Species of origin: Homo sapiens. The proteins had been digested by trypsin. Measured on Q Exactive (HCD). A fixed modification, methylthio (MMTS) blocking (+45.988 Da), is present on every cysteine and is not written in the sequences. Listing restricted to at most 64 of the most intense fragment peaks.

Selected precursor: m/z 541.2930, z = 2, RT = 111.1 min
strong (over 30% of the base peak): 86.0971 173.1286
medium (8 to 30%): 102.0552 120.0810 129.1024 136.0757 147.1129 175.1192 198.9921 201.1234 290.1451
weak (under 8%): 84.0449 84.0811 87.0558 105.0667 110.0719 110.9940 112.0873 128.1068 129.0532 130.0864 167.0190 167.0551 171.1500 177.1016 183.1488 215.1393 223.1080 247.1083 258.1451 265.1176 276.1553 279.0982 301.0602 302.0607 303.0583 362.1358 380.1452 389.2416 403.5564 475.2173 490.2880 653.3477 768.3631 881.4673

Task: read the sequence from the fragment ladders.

Neutral mass 1080.571 Da (precursor m/z 541.2930, 2+).

From the C-terminus, the y series, with water plus one proton (19.018) as its origin:
y1 147.1129: +128.0951 = K
y2 276.1553: +129.0424 = E
y3 389.2416: +113.0863 = L/I
y4 490.2880: +101.0464 = T
y5 653.3477: +163.0597 = Y
y6 768.3631: +115.0154 = D
Delta (MH+ - last y): 313.22 = an unread stretch

Sequence with mass gaps: [gap 313.22]DYTLEK. L = Leu or Ile.

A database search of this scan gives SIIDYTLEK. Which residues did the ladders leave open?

313.22 Da is SII, whose residues add up to 313.200.
Total: 1080.570 Da calculated, 1080.571 Da from the precursor.

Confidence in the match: 0.99
Assigned peaks: 84.0449 -> immonium E-H2O, 84.0811 -> immonium K-NH3, 86.0971 -> immonium L/I, 102.0552 -> immonium E, 129.1024 -> y1-H2O, 130.0864 -> y1-NH3, 136.0757 -> immonium Y, 147.1129 -> y1, 173.1286 -> a2, 201.1234 -> b2, 215.1393 -> internal TL, 247.1083 -> internal YT-H2O, 258.1451 -> y2-H2O, 265.1176 -> internal YT, 276.1553 -> y2, 279.0982 -> internal DY, 362.1358 -> internal DYT-H2O, 380.1452 -> internal DYT, 389.2416 -> y3, 490.2880 -> y4, 653.3477 -> y5, 768.3631 -> y6, 881.4673 -> y7